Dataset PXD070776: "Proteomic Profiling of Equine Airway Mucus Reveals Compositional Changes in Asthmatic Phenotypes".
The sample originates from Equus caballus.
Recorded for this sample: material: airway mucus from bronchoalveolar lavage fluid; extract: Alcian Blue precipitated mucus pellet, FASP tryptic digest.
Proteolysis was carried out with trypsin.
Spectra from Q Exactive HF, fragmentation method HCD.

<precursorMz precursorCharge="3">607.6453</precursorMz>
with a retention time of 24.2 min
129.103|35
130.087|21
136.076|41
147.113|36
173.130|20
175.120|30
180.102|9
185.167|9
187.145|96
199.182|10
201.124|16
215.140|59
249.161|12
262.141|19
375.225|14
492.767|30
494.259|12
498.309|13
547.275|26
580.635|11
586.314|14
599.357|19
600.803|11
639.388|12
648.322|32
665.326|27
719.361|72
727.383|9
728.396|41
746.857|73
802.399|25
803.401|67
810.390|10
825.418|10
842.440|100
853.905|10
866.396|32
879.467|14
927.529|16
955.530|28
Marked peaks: 842.440 [b7] | 187.145 [int(IT-CO)] | 719.361 [y7] | 215.140 [int(IT)] | 728.396 [b6] | 147.113 [y1] | 129.103 [y1-H2O] | 866.396 [y8] | 648.322 [y6] | 955.530 [b8] | 547.275 [y5] | 802.399 [y8-CH4SO] | 130.087 [y1-NH3] | 262.141 [y2] | 599.357 [b5] | 927.529 [a8] | 375.225 [y3] | 586.314 [precursor-CH4SO³⁺] | 498.309 [b4] | 825.418 [b7-NH3]
Match: VREITENLM(ox)ATGDLDK
P(correct): 99%
Molecular formula: C75H129N21O29S
Calculated mass: 1819.8986 Da
Error: +8.5 ppm
Explained intensity: 62%
Observed mass: 1819.914 Da
Order taken from the database: V1-I4, G12-D13